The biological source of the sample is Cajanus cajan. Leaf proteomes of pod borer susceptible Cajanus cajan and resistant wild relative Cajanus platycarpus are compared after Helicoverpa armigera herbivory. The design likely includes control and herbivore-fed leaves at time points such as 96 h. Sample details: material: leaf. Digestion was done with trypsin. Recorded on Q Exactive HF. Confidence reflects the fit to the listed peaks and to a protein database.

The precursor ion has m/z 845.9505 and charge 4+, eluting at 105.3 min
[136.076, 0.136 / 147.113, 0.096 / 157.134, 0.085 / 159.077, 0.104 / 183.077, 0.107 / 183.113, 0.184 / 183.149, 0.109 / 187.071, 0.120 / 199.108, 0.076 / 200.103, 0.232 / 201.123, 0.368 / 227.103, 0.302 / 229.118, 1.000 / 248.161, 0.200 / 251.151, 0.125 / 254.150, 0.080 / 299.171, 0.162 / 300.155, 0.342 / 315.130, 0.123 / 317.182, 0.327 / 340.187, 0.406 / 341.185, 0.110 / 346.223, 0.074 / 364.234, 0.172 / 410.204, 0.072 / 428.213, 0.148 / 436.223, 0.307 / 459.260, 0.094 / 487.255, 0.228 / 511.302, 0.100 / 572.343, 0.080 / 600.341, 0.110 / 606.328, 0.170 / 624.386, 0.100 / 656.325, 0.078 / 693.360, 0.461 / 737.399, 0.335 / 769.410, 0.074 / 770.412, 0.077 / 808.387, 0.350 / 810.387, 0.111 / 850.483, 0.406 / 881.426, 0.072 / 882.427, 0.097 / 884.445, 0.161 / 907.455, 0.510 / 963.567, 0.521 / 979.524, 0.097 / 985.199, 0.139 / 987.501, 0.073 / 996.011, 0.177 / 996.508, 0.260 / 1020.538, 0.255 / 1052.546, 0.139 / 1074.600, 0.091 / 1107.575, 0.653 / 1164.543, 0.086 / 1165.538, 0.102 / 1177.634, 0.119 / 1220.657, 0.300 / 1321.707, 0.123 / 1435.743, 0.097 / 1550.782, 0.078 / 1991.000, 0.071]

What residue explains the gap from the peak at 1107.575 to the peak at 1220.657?
The spacing of 113.082 matches leucine or isoleucine (L/I), whose residue mass is 113.084.

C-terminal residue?
K, that is, lysine.

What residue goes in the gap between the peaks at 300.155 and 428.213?
The residue matching the gap of 128.058 is glutamine (Q), residue mass 128.059.

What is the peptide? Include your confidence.
LDAQPELFIHIIPDKTNNTLSIVDSGIGMTK
Reliability: 99%

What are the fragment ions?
[(229.118, "b2+"), (1107.575, "y11+"), (907.455, "y9+"), (693.360, "y7+"), (340.187, "int PEL"), (201.123, "a2+"), (808.387, "y8+"), (300.155, "b3+"), (737.399, "int PELFIH"), (436.223, "y4+"), (227.103, "int PE"), (1220.657, "y12+"), (996.508, "y19++ isotope"), (1020.538, "y10+"), (200.103, "int AQ"), (487.255, "int PELF"), (248.161, "y2+"), (996.011, "y19++"), (364.234, "int IHI"), (606.328, "y6+"), (428.213, "b4+"), (1052.546, "y20++"), (985.199, "y27+++"), (251.151, "int IH"), (1321.707, "y13+"), (315.130, "int DAQ"), (187.071, "int DA"), (1177.634, "y22++"), (600.341, "int PELFI"), (159.077, "int DA-CO"), (511.302, "int LFIH"), (1435.743, "y14+"), (147.113, "y1+"), (199.108, "int PE-CO"), (987.501, "y19-NH3++"), (410.204, "b4-H2O+"), (1991.000, "y19+")]

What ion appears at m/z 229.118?
m/z 229.118 corresponds to b2+, i.e. the first 2 residues (LD), charge 1+.

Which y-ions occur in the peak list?
y1, y2, y4, y6, y7, y8, y9, y10, y11, y12, y13, y14, y19, y20, y22 and y27.